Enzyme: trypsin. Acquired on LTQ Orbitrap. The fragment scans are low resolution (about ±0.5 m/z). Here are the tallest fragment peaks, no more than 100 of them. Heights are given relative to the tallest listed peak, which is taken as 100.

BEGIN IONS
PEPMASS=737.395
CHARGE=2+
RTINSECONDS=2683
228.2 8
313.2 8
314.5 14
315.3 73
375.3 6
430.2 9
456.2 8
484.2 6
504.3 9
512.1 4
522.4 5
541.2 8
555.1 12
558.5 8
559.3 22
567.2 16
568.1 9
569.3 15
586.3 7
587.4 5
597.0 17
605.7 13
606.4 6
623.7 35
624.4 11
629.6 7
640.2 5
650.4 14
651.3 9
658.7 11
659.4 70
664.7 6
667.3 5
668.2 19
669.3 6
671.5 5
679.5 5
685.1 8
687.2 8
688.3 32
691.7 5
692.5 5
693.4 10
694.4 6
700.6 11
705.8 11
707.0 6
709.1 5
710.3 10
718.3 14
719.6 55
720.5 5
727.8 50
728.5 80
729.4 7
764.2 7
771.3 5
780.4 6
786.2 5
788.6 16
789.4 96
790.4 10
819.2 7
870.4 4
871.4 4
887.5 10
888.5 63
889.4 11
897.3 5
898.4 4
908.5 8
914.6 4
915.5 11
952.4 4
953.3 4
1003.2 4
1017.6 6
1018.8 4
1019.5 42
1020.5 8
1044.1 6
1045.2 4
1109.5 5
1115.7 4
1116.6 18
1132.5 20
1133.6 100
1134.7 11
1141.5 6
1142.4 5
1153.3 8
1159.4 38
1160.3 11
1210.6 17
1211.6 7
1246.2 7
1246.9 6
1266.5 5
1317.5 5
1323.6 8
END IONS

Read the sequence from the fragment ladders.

The precursor appears at m/z 737.395 with charge 2+; its neutral mass is 1472.775 Da.

In the y series, reading runs from the C-terminus and begins at water plus a proton (19.018):
y(n) 315.3: +296.3 = residues not identified by this step
y(n) 430.2: +114.9 = D
y(n) 559.3: +129.1 = E
y(n) 688.3: +129.0 = E
y(n) 789.4: +101.1 = T
y(n) 888.5: +99.1 = V
y(n) 1019.5: +131.0 = M
y(n) 1133.6: +114.1 = N
Difference between MH+ and the last y ion: 340.2 = residues not identified by this step

From the N-terminus, the b series, with one proton (1.007) as its origin:
b(n) 228.2: +227.2 = tentatively A + R, or K/Q + V, or L/I + N, order unknown
b(n) 586.3: +358.1 = residues not identified by this step
b(n) 915.5: +329.2 = residues not identified by this step
b(n) 1159.4: +243.9 = tentatively D + E, or F + P, or L/I + M, or M(+15.99) + P, order unknown
Delta mass, final b ion to full peptide (MH+ minus water): 296.4 = residues not identified by this step

The complement of y 1133.6 lies 113.0 from b 228.2: L/I

Putting the steps together: [gap 227.2]LNMVTEED[gap 296.3]. This is not a full sequence. L is written for L/I.

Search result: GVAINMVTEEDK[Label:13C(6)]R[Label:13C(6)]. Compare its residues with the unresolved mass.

Gap 227.2 -> GVA (227.127)
Gap 296.3 -> K[Label:13C(6)]R[Label:13C(6)] (296.236)
The peptide's calculated mass is 1472.770 Da.

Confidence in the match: very strong
Peak identities: y9 (1133.6) | y6 (789.4) | precursor-H2O++ (728.5) | y2 (315.3) | y11++ (659.4) | y7 (888.5) | y8 (1019.5) | b11 (1159.4) | y10++ (623.7) | y5 (688.3) | y4 (559.3) | y9-NH3 (1116.6) | y9++ (567.2) | b6-NH3 (569.3) | y11-H2O++ (650.4) | b11 iso1 (1160.3) | y7 iso1 (889.4) | b9 (915.5) | y9 iso1 (1134.7) | a9 (887.5) | y6 iso1 (790.4) | y3 (430.2) | b3 (228.2) | a4 (313.2) | y8 iso1 (1020.5) | b6 (586.3) | b11-H2O (1141.5) | b7-H2O (667.3) | b11-H2O iso1 (1142.4) | y6-H2O (771.3) | y7-NH3 (871.4) | y7-H2O (870.4)